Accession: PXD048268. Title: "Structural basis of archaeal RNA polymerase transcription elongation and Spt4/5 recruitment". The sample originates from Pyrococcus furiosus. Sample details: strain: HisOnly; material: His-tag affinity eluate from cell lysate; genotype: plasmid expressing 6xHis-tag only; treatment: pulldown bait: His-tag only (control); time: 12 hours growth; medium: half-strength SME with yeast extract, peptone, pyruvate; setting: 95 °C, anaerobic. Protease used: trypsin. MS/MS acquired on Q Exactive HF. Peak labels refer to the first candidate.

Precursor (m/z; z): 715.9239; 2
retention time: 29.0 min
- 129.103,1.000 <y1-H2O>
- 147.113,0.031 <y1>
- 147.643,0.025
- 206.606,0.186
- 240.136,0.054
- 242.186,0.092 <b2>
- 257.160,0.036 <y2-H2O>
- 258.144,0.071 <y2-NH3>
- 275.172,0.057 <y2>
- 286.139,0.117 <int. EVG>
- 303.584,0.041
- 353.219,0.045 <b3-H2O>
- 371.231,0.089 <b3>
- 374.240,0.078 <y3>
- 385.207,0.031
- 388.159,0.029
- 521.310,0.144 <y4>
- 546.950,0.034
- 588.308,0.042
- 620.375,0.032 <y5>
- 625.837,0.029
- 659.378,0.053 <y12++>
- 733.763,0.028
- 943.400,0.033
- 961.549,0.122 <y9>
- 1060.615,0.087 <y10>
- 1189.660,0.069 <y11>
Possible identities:
#1 IKEVGANVVFVQK (99%)
PTMs: none | Formula: C66H111N17O18 | Monoisotopic mass: 1429.8293 Da | Precursor error: +2.8 ppm | Explained intensity: 80% | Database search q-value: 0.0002 | Protein: Thermosome subunit (PFDSM3638_09940, A0A5C0XS07) | Species: Pyrococcus furiosus | Order not shown by the fragments: G5-V8